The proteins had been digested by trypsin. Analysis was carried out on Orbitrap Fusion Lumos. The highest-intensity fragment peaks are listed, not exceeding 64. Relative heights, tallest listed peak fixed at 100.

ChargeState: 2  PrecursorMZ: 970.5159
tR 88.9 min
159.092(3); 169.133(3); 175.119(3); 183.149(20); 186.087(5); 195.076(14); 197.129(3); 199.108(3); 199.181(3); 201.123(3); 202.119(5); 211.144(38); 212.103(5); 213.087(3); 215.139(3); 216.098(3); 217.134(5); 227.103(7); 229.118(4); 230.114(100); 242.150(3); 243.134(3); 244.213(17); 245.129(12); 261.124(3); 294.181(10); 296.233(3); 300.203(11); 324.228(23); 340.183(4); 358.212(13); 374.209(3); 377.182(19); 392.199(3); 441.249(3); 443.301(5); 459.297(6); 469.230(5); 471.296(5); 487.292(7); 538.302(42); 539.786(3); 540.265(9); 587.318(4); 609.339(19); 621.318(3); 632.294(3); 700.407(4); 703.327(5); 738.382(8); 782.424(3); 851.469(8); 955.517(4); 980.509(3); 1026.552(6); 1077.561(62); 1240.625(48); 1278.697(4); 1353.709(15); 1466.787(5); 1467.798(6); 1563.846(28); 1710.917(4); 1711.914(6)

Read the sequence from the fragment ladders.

A neutral mass of 1939.017 Da follows from the precursor at m/z 970.5159 with charge 2+.

y-ion ladder, read starting at the C-terminus, from H2O plus a proton (19.018):
y2 294.181: +275.163 = a gap consistent with F + K
y3 441.249: +147.068 = F
y4 538.302: +97.053 = P
y5 609.339: +71.037 = A
y6 738.382: +129.043 = E
y7 851.469: +113.087 = L/I
y8 980.509: +129.040 = E
y9 1077.561: +97.052 = P
y10 1240.625: +163.064 = Y
y11 1353.709: +113.084 = L/I
y12 1466.787: +113.078 = L/I
y13 1563.846: +97.059 = P
y14 1710.917: +147.071 = F
Final y -> MH+: 229.11 = a gap consistent with Q + T

Take a proton (1.007) as the start and read the b series from the N-terminus:
b2 230.114: +229.107 = a gap consistent with Q + T
b3 377.182: +147.068 = F
b5 587.318: +210.136 = a gap consistent with L/I + P
b6 700.407: +113.089 = L/I

What the steps support is <229.107>FPLLYPELEAPF<275.163>; they leave the rest open. L is written for L/I.

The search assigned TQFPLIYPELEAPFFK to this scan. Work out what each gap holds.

TQ weighs 229.106, for the gap of 229.107.
FK weighs 275.163, for the gap of 275.163.
Peptide mass: 1939.013 Da (calculated).

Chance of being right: 99%
Identified fragments:
183.15,int. PL-CO
199.11,int. PE-CO
202.12,a2
211.14,int. PL
212.10,b2-H2O
213.09,b2-NH3
215.14,int. EL-CO
217.13,int. FP-CO
227.10,int. PE
230.11,b2
243.13,int. EL
245.13,int. FP
261.12,int. YP
294.18,y2
324.23,int. PLI
358.21,int. FPL
374.21,int. IYP
377.18,b3
392.20,int. PFF
441.25,y3
469.23,int. PELE
471.30,int. FPLI
487.29,int. PLIY
538.30,y4
540.27,int. PELEA
587.32,b5
609.34,y5
700.41,b6
738.38,y6
782.42,y13(2+)
851.47,y7
980.51,y8
1077.56,y9
1240.63,y10
1353.71,y11
1466.79,y12
1467.80,y12 isotope
1563.85,y13
1710.92,y14
1711.91,y14 isotope